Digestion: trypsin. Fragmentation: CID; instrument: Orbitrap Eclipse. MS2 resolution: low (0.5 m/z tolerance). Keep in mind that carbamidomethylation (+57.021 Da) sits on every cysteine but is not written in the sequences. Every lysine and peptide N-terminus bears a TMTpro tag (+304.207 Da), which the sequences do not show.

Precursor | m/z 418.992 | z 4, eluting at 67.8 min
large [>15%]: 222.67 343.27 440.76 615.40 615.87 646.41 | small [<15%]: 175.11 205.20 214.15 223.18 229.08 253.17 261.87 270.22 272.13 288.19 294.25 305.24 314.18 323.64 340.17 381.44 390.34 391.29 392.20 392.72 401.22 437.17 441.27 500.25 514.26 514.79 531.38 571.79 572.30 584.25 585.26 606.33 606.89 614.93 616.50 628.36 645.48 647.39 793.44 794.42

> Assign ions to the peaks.
y1 = 175.11, y3 2+ = 222.67, y6 2+ = 392.20, y7 2+ = 440.76, y7 3+ = 294.25, y8 3+ = 343.27, y9 2+ = 571.79, b2 = 531.38, b4 = 793.44, b8 2+ = 615.40, b8-H2O 2+ = 606.33, a1 = 390.34, b3 or y5 = 646.41, b4 iso1 = 794.42

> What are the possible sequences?
ILDFPHSDLRR (very strong, 99%)

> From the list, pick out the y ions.
y1, y3, y6, y7, y8 and y9.

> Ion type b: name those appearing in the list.
b2, b4 and b8.